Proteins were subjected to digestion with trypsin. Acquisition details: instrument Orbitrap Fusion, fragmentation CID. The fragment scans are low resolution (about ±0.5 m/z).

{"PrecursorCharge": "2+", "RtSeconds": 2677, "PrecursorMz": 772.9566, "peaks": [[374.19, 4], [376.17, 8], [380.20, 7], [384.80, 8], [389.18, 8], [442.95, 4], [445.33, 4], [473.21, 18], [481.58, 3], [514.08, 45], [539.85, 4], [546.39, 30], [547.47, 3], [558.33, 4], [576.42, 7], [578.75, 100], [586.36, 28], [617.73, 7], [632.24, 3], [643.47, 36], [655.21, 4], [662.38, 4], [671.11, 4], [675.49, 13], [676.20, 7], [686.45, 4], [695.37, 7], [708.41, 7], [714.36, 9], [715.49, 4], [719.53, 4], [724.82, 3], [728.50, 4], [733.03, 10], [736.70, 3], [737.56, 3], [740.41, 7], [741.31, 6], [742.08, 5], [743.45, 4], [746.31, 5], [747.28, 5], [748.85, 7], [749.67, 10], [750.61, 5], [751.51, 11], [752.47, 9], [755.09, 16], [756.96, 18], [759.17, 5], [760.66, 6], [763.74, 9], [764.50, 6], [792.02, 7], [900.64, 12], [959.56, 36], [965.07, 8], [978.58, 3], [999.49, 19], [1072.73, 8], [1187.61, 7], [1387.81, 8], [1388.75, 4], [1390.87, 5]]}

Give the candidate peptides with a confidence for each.
(+229.16)-GSVLPNSDK(+42.01)K(+229.16) (very high, 99%)

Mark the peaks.
ion	m/z
b2	374.19
y1	376.17
a3	445.33
b3	473.21
y2	546.39
y2 13C	547.47
a4	558.33
b4	586.36
y3-H2O	643.47
precursor-H2O^2+	763.74
y6	959.56
b8	999.49
y7	1072.73

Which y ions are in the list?
y1, y2, y6 and y7.